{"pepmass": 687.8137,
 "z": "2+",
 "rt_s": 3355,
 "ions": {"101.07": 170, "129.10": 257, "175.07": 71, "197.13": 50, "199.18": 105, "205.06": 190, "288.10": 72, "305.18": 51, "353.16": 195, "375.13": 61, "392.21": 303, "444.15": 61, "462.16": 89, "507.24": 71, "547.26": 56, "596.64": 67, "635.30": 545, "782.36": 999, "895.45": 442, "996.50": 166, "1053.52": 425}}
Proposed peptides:
* SSM(+15.99)GTIFGADSSAK (0.99)
Chemical formula: C56H91N15O23S; Calculated monoisotopic mass: 1373.6133 Da; Share of listed intensity explained: 81%; Bonds covered: 9 of 13; Neutral mass: 1373.613 Da
Labelled peaks: y3 (305.18); y4 (392.21); y5 (507.24); y7 (635.30); y8 (782.36); y9 (895.45); y10 (996.50); y11 (1053.52); b2 (175.07); y1-H2O (129.10); b5-H2O (462.16); int M(+15.99)G (205.06)

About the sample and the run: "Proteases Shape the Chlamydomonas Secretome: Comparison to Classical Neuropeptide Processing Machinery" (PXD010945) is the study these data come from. Sample origin: Chlamydomonas reinhardtii. Recorded for this sample: material: soluble secretome of mating gametes; extract: SDS-PAGE gel slice, tryptic digest. Cleavage enzyme: trypsin. Source instrument: Orbitrap Fusion.